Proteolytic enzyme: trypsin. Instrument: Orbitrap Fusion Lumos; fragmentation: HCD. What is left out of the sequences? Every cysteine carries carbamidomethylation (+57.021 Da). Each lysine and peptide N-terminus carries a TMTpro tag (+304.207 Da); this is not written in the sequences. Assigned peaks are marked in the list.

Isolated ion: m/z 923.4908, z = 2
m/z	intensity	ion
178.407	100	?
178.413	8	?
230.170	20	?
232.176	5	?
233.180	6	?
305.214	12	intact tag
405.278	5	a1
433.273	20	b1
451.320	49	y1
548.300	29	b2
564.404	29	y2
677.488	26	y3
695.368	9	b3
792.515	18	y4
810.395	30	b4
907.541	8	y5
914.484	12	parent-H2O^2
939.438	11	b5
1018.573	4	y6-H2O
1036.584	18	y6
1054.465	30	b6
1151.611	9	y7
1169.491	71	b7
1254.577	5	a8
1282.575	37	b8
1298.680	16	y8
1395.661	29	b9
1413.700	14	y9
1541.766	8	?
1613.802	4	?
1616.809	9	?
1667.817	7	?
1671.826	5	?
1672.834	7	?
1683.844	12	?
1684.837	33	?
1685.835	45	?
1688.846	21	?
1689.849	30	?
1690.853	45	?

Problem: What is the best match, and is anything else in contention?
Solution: QDFDEDDILK
Certainty: confident
Competing matches: none found

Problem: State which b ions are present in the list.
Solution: b1, b2, b3, b4, b5, b6, b7, b8 and b9.